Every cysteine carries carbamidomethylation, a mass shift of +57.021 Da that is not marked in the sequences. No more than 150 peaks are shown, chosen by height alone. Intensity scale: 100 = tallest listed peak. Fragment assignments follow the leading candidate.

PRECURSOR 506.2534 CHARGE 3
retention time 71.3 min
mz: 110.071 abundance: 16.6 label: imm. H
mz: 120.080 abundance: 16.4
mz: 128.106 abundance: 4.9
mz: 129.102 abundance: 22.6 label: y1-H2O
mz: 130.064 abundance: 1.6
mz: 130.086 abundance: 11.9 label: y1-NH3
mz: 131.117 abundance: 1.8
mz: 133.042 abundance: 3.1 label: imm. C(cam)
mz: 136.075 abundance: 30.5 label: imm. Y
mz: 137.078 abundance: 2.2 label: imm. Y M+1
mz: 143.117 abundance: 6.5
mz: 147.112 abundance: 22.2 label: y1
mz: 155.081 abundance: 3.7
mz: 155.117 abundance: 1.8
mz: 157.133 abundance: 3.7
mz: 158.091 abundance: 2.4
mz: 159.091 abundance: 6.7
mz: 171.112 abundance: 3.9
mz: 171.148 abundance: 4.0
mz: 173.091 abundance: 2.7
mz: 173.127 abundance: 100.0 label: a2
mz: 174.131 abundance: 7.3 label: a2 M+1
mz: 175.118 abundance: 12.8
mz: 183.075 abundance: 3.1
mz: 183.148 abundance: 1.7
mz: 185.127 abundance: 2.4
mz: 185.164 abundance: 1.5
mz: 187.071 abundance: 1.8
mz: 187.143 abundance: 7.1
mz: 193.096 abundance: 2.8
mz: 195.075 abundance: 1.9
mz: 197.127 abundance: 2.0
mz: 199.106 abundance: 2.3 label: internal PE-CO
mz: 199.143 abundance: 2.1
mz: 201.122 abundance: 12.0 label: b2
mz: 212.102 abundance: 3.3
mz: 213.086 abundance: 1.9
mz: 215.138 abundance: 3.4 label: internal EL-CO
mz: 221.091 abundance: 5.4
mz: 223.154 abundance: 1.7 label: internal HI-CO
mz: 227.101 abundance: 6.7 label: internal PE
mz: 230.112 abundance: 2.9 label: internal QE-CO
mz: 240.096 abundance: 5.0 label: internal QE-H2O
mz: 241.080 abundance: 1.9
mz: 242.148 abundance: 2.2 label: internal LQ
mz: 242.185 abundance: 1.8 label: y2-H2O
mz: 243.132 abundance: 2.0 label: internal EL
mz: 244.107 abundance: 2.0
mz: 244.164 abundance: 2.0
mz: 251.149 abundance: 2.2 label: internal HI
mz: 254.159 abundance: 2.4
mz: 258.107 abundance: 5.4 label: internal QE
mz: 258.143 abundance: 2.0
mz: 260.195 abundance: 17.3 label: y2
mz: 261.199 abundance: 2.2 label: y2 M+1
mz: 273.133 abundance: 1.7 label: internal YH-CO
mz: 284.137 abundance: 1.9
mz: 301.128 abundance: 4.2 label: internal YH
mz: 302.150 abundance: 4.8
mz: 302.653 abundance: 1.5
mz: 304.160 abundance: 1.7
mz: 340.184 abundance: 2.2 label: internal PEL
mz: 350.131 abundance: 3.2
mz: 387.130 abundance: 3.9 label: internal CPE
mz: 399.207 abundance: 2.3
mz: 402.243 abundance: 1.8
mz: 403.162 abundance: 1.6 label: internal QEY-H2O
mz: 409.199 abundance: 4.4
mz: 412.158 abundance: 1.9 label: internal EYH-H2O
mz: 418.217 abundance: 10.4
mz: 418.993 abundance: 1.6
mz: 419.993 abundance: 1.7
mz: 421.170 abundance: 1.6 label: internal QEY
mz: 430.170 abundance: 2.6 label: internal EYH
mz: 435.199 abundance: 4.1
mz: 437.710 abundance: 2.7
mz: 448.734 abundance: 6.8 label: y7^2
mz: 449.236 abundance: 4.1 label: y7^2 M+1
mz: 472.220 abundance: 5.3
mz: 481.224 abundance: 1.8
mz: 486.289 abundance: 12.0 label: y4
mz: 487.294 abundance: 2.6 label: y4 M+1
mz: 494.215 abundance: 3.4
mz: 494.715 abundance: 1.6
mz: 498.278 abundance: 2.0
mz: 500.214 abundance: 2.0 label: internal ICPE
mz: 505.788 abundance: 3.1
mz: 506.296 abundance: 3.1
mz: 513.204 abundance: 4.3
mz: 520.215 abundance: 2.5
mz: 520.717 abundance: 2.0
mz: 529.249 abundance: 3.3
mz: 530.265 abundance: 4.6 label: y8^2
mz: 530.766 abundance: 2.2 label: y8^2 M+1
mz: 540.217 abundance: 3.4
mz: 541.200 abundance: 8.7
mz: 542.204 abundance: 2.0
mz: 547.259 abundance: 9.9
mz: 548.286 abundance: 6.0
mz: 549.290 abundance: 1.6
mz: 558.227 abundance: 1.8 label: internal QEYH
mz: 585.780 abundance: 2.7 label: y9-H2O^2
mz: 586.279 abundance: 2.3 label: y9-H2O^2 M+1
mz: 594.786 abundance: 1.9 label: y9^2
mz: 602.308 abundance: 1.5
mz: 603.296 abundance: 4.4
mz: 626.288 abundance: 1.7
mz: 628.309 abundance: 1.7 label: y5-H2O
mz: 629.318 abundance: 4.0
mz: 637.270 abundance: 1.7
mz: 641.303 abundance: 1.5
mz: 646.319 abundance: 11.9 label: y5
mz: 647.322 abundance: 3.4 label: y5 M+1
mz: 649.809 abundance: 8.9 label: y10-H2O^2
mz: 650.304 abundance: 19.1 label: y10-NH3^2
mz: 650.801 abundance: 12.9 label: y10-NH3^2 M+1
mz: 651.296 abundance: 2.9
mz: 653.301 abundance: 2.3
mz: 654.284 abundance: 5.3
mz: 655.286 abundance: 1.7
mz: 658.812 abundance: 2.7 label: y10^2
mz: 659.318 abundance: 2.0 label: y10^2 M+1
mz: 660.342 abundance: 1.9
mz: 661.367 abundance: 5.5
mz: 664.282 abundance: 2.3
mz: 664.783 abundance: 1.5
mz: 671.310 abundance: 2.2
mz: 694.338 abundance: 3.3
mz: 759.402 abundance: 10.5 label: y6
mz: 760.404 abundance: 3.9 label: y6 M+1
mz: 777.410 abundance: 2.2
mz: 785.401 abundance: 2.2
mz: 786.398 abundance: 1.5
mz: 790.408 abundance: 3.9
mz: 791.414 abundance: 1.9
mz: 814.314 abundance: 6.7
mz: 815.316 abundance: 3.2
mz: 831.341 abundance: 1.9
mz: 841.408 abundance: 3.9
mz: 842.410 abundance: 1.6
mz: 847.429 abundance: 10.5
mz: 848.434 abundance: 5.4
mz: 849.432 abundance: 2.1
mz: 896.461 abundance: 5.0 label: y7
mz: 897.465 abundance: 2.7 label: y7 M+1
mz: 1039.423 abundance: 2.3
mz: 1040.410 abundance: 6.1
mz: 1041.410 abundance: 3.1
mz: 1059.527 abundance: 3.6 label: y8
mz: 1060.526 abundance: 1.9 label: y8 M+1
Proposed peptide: SLQEYHICPELK (very strong)
Modified residues: only the fixed ones
Monoisotopic mass: 1515.7392 Da
Error: -0.5 ppm
Bonds covered: 9 of 11
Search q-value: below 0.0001
Protein: Phosphoglucomutase 1 (efcab7, A0A671W646)
Protein positions: 235-246
Taxon: Sparus aurata
Neutral mass: 1515.738 Da
Order not shown by the fragments: S1-L2, P9-E10

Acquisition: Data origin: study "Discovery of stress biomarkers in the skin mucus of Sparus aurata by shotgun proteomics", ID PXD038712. This sample is of Sparus aurata origin. Sample conditions: material: skin mucus; treatment: hypoxia. The peptides result from digestion with trypsin. The instrument in this experiment was Q Exactive.